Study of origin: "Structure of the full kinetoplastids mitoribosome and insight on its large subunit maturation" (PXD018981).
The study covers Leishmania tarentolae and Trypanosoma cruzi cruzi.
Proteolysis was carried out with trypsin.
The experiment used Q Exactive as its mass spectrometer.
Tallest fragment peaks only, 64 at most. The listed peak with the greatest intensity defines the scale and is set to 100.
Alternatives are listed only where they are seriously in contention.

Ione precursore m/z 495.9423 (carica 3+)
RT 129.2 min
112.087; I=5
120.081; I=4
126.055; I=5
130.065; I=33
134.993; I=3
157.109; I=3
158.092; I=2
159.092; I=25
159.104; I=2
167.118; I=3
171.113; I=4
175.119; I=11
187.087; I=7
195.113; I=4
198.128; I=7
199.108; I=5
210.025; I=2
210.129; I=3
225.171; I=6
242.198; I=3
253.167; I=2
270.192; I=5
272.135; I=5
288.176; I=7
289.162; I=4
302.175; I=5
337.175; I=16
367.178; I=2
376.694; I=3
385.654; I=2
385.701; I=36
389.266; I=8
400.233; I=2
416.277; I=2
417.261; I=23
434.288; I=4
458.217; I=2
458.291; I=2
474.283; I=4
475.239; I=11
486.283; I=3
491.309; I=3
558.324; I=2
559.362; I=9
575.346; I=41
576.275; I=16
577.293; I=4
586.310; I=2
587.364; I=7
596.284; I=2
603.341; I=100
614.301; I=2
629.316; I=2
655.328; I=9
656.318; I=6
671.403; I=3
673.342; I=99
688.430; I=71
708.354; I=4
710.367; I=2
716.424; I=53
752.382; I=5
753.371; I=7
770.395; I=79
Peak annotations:
* 175.119 = y1 +R
* 289.162 = y2 +N
* 475.239 = y3 +W
* 673.342 = y5 +PT
* 337.175 = y5(2+)
* 770.395 = y6 +P
* 385.701 = y6(2+)
* 270.192 = b2 +RI
* 417.261 = b3 +F
* 603.341 = b4 +W
* 302.175 = b4(2+)
* 716.424 = b5 +I
* 157.109 = y1-18
* 158.092 = y1-17
* 272.135 = y2-17
* 458.217 = y3-17
* 655.328 = y5-18
* 656.318 = y5-17
* 752.382 = y6-18
* 753.371 = y6-17
* 376.694 = y6-18(2+)
* 253.167 = b2-17
* 400.233 = b3-17
* 586.310 = b4-17
* 242.198 = a2
* 389.266 = a3
* 575.346 = a4
* 688.430 = a5
* 167.118 = internal-PP-28
* 171.113 = internal-PT-28
* 195.113 = internal-PP
* 199.108 = internal-PT
* 596.284 = internal-PPTWN
* 112.087 = imm R-17
* 120.081 = imm F
* 159.092 = imm W
Assignment: RIFWIPPTWNR
Conf.: very high, 99%
Alternative assignments: nothing close
Mods: none | Formula: C73H104N20O14 | Theoretical neutral mass: 1484.8041 Da | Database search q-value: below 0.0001 | Precursor neutral mass: 1484.805 Da